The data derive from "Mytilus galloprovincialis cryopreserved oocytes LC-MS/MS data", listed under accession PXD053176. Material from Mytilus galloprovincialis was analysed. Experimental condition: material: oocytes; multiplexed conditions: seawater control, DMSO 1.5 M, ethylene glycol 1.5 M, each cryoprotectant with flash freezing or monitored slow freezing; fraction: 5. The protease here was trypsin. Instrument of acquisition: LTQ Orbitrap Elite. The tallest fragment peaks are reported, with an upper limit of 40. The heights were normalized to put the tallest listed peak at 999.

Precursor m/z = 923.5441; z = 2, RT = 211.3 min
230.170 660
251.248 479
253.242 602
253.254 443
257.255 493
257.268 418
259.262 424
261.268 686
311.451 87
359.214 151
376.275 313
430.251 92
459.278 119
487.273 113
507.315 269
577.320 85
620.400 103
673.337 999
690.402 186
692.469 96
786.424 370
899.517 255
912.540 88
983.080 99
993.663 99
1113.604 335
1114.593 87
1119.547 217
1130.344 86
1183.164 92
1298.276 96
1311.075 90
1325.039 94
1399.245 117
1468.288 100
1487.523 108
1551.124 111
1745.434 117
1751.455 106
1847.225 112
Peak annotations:
- y1+, 376.275
- y2+, 507.315
- y3+, 620.400
- b1+, 359.214
- b3+, 487.273
- b5+, 673.337
- b6+, 786.424
- b7+, 899.517
- b9+, 1113.604
- a3+, 459.278
- tag ion, 230.170
Sequences that fit:
#1 (tmt)-EGAADLIVDLIMK(tmt) - near certain
Mods: a TMT 6/10/11-plex tag on the N-terminus and a TMT 6/10/11-plex tag on K13; Explained intensity: 38%; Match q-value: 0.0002; Protein match: Inositol 1,4,5-trisphosphate receptor (MGAL_10B034685, A0A8B6FUU9); Neutral mass: 1845.074 Da; Order not shown by the fragments: G2-A3, A4-D5, V8-D9